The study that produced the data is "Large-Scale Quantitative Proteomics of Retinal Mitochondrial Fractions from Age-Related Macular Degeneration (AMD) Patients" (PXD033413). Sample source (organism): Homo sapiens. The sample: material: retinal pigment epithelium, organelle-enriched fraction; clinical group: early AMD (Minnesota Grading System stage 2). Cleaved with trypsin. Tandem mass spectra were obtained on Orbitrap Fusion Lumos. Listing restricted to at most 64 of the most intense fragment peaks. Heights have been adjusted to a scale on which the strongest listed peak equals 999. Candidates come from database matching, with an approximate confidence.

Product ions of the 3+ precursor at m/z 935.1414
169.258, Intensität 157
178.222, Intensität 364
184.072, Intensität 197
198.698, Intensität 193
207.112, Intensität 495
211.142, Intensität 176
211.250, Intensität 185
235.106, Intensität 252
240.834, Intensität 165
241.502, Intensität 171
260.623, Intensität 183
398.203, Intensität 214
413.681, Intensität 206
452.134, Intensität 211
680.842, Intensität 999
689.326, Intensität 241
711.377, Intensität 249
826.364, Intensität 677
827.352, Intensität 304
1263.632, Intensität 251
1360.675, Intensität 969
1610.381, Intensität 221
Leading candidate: SFLGSPAAGTLAELQPPVQLPAEGC(cam)HR (prob. 60%)
Measured neutral mass: 2802.402 Da
Labelled peaks:
207.11,a2
211.14,internal-LP
235.11,b2
398.20,internal-PAAGT
413.68,y7²⁺
680.84,y12²⁺
826.36,y7
1263.63,y11
1360.68,y12